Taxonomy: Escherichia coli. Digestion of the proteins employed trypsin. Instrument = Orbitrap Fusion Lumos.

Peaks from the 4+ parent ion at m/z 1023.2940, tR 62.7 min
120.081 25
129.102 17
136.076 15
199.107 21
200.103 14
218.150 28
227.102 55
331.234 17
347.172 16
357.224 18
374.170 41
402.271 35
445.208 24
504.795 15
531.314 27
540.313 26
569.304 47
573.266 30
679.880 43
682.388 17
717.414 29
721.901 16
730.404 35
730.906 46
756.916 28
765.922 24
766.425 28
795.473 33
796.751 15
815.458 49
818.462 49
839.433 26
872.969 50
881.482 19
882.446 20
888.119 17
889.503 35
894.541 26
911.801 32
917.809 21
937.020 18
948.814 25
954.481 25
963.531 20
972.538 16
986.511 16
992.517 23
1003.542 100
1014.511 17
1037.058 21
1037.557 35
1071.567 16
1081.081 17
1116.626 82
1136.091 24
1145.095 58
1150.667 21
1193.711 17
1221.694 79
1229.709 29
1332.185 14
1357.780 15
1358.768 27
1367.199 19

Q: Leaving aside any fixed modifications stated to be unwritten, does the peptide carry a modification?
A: Negative.

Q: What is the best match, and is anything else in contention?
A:
- SIRPDIIVNAAAHTAVDKAESEPEFAQLINATSVEAIAK - very strong, 99%

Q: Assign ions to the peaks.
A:
218.150,y2
331.234,y3
402.271,y4
531.314,y5
717.414,y7
818.462,y8
889.503,y9
1003.542,y10
1116.626,y11
1229.709,y12
1357.780,y13
357.224,b3
569.304,b5
682.388,b6
795.473,b7
894.541,b8
504.795,b9 2+
540.313,b10 2+
1150.667,b11
1221.694,b12
679.880,b13 2+
730.404,b14 2+
765.922,b15 2+
815.458,b16 2+
872.969,b17 2+
937.020,b18 2+
972.538,b19 2+
1037.058,b20 2+
1145.095,b22 2+
888.119,b25 3+
1367.199,b26 2+
911.801,b26 3+
954.481,b27 3+
129.102,y1-H2O
986.511,y10-NH3
756.916,b15-H2O 2+
963.531,b19-H2O 2+
1071.567,b21-H2O 2+
1136.091,b22-H2O 2+
199.107,EP-CO internal
200.103,AQ internal
227.102,EP internal
347.172,FAQ internal
374.170,PEF internal
445.208,PEFA internal
573.266,PEFAQ internal
120.081,F immonium
730.906,b14 2+ isotope
766.425,b15 2+ isotope
1037.557,b20 2+ isotope